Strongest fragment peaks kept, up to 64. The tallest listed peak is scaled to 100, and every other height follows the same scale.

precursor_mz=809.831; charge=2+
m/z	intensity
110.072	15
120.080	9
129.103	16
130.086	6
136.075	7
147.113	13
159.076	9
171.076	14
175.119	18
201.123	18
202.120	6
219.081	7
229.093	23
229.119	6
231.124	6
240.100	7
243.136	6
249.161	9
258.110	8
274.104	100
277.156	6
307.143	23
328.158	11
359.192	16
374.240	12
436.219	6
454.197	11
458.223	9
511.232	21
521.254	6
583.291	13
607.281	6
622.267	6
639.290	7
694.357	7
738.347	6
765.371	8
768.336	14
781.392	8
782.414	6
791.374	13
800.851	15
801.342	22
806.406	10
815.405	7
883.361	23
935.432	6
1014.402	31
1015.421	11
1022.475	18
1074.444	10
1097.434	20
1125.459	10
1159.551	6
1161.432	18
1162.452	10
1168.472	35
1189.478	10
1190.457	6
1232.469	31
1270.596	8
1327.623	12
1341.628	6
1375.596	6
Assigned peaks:
- 120.080: imm. F
- 129.103: y(1)-H2O
- 130.086: y(1)-NH3
- 147.113: y(1)
- 159.076: b(2)
- 274.104: b(3)
- 307.143: y(2)
- 458.223: b(5)
- 511.232: y(4)
- 622.267: y(5)-NH3
- 639.290: y(5)
- 768.336: y(6)
- 883.361: y(7)
- 1014.402: y(8)
- 1097.434: y(9)-CH4SO
- 1161.432: y(9)
- 1168.472: y(10)-CH4SO
- 1232.469: y(10)
Ranking:
1. TGDIAM(ox)MDEQGFC(cam)K (0.95)
Modified residues: oxidation on M6 and carbamidomethylation on C13
Elemental formula: C65H103N17O25S3
Calculated mass: 1617.6473 Da
Intensity explained: 46%
Source protein: Medium-chain acyl-CoA ligase ACSF2, mitochondrial (ACSF2, Q17QJ1)

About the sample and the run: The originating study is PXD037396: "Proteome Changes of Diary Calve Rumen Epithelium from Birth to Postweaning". Biological source: Bos taurus. Experimental condition: strain: Holstein; material: rumen epithelium. Digestion of the proteins employed trypsin. Mass spectrometer Q Exactive HF, fragmentation HCD.